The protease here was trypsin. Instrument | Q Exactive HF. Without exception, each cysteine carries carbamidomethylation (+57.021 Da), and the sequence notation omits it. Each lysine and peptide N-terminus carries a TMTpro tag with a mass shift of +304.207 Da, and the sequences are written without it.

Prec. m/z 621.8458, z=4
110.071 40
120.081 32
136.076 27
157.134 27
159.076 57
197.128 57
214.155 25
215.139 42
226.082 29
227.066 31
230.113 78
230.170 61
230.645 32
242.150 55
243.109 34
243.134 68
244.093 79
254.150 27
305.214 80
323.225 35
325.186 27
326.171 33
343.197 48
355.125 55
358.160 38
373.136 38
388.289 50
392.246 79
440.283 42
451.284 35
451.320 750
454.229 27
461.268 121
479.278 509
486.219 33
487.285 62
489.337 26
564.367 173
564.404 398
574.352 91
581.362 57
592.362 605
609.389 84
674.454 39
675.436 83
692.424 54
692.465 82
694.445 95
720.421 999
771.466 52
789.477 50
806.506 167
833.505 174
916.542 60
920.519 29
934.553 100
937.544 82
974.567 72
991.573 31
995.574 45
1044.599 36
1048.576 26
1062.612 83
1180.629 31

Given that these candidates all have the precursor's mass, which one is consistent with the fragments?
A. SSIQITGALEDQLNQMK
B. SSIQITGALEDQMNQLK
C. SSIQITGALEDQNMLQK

Choice B (SSIQITGALEDQMNQLK). Matched b and y fragment ions: 11 for A, 14 for B and 12 for C.

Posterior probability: 99%
Fragment ions: {"720.42": "b4", "451.32": "y1", "592.36": "b3", "479.28": "b2", "564.40": "y2", "833.51": "b5", "564.37": "a3", "806.51": "y4", "461.27": "b2-H2O", "934.55": "b6", "574.35": "b3-H2O", "1062.61": "b8", "675.44": "y3-NH3", "692.47": "y3", "937.54": "y5", "305.21": "whole tag", "244.09": "DQ internal", "392.25": "b1", "230.11": "TGA internal", "243.13": "LE internal", "916.54": "b6-H2O", "197.13": "IT-H2O internal", "159.08": "TG internal", "355.13": "EDQ-H2O internal", "242.15": "IQ internal", "692.42": "a4", "789.48": "y4-NH3", "343.20": "QIT internal", "215.14": "IT internal", "674.45": "y3-H2O", "358.16": "LED internal", "373.14": "EDQ internal", "1044.60": "b8-H2O", "451.28": "a2", "243.11": "NQ internal", "486.22": "LEDQ internal", "991.57": "b7", "1180.63": "y7", "920.52": "y5-NH3", "325.19": "QIT-H2O internal", "1048.58": "y6-NH3", "214.16": "IQ-CO internal"}